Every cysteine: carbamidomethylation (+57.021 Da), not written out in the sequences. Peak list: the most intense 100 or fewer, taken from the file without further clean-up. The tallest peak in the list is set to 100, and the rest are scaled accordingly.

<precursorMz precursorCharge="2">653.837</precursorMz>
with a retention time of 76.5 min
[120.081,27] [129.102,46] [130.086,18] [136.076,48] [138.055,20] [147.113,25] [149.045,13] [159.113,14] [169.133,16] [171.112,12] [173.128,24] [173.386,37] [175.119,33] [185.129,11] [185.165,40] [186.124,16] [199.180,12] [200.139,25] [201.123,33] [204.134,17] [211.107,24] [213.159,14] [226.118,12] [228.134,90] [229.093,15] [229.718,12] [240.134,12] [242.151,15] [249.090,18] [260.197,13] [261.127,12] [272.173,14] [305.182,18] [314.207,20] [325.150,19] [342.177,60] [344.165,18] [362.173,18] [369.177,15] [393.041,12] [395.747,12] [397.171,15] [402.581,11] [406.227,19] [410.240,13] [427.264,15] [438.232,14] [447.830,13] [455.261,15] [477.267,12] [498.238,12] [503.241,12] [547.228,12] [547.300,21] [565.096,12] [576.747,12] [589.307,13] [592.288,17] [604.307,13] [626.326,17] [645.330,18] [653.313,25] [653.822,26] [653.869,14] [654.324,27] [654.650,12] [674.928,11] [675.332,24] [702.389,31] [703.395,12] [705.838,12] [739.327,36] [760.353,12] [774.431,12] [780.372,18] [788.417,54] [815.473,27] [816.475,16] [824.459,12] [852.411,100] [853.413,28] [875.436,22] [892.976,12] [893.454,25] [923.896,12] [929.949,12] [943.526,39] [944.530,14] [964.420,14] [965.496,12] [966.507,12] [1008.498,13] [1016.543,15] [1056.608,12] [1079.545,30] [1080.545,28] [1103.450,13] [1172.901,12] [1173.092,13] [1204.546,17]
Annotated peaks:
y1 +K: 147.113
y2 +G: 204.134
y3 +T: 305.182
y4 +T: 406.227
y5 +A: 477.267
y6 +D: 592.288
y7 +M[Oxidation]: 739.327
y8 +L: 852.411
y9 +I: 965.496
y10 +N: 1079.545
b2 +LN: 228.134
b3 +N: 342.177
b4 +I: 455.261
y1-H2O: 129.102
y1-NH3: 130.086
y2-H2O: 186.124
y7-CH4SO: 675.332
y8-CH4SO: 788.417
b2-NH3: 211.107
b3-NH3: 325.150
b4-NH3: 438.232
a2: 200.139
a4: 427.264
precursor-NH3++: 645.330
y8 13C: 853.413
y9 13C: 966.507
y10 13C: 1080.545
Potential peptides:
* LNNILM[Oxidation]DATTGK | firm, 99%
Chemical formula: C54H95N15O20S; Calculated monoisotopic mass: 1305.6599 Da; Share of listed intensity explained: 39%; Cleavages seen: 10 of 11; Measured neutral mass: 1305.659 Da; Stretches of unproven order: L1-N2

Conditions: Sample conditions: organism: human gut microbiota; material: fecal microbes (stool). The peptides come from proteins digested with trypsin. Data were collected with HCD fragmentation on Orbitrap Fusion.